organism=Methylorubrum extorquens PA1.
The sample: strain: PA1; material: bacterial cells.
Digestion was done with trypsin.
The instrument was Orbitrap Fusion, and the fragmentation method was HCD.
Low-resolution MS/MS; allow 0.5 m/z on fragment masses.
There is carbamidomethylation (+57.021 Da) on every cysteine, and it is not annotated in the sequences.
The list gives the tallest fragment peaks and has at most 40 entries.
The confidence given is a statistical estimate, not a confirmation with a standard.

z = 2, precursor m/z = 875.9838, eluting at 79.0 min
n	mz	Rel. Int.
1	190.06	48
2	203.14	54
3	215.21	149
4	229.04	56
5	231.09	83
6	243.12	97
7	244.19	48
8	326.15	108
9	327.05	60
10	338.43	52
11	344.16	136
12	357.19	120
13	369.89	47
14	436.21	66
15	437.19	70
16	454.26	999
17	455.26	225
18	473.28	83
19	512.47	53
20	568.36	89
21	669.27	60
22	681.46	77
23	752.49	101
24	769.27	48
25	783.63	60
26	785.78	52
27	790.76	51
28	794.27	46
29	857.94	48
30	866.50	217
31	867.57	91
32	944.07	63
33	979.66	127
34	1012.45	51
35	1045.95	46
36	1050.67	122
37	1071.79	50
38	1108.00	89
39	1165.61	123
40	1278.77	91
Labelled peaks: 357.19 y(3) | 454.26 y(4) | 681.46 y(6) | 752.49 y(7) | 866.50 y(8) | 979.66 y(9) | 1050.67 y(10) | 1165.61 y(11) | 1278.77 y(12) | 243.12 b(2) | 344.16 b(3) | 473.28 b(4) | 436.21 y(4)-H2O | 437.19 y(4)-NH3 | 326.15 b(3)-H2O | 568.36 b(5)-H2O | 215.21 a(2) | 867.57 y(8) isotope
Suggested sequence: LETEIDALNANIPPLK (confidence 0.99)
Modified residues: none; Chemical formula: C78H131N19O26; Matched intensity: 67%; Taxon: Methylorubrum extorquens; Neutral mass: 1749.953 Da; Order not shown by the fragments: L1-E2, N11-I12, P14-K16